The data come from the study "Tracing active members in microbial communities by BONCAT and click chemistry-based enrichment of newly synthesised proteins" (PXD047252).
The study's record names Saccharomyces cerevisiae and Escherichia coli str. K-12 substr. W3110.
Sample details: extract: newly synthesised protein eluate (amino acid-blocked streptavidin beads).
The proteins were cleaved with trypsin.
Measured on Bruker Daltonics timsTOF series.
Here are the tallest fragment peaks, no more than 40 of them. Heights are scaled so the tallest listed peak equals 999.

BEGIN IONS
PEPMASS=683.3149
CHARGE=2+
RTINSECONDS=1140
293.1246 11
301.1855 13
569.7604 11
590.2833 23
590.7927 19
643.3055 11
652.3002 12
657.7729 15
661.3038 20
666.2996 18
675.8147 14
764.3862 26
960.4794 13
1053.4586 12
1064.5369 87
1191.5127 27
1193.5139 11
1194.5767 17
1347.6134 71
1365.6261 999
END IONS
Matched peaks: y10++ 590.28; y6+ 764.39; y8-NH3+ 960.48; y9+ 1064.54; b11+ 1191.51; precursor+ 1365.63
Leading candidate: GEDSGRGTFFHR
ID confidence: strong
Other possibilities: none in contention
PTMs: none; Formula: C58H84N20O19; Calculated mass: 1364.6222 Da; Mass error: -5.1 ppm; Explained intensity: 82%; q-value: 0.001; Organism: Escherichia coli; Termini: one end was not made by the enzyme